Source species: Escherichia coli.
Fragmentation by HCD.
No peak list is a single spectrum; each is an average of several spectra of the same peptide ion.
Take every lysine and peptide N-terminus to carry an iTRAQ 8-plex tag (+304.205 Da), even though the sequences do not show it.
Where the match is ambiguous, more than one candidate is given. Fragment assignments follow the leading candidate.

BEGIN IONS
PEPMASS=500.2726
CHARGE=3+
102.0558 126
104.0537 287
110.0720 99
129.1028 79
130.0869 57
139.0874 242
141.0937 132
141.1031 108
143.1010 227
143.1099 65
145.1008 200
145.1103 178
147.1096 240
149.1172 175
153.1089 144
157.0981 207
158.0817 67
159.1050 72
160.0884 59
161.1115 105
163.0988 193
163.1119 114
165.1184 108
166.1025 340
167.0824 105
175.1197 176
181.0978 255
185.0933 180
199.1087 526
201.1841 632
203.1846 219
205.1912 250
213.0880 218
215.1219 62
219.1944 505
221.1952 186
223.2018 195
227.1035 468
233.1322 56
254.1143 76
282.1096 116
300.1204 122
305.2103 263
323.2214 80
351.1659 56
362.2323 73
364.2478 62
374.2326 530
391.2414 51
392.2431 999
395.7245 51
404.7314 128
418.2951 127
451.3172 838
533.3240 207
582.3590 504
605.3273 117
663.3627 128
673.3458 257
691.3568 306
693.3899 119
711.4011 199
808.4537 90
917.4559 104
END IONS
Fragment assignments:
  451.3172 y1 +K
  582.3590 y2 +M
  711.4011 y3 +E
  808.4537 y4 +P
  404.7314 y4++
  392.2431 b1 +S
  691.3568 b4 +PDS
  917.4559 b6 +PE
  693.3899 y3-H2O
  395.7245 y4-H2O++
  673.3458 b4-H2O
  364.2478 a1
  663.3627 a4
  282.1096 PDS-H2O internal
  300.1204 PDS internal
  102.0558 E immonium
  104.0537 M immonium
  305.2103 tag ion
Candidate: SPDSPEMK - 0.99
Modified residues: only the fixed ones
Chemical formula: C50[13C]14H107N15[15N]2O21S
Monoisotopic mass: 1497.7959 Da
Share of listed intensity explained: 35%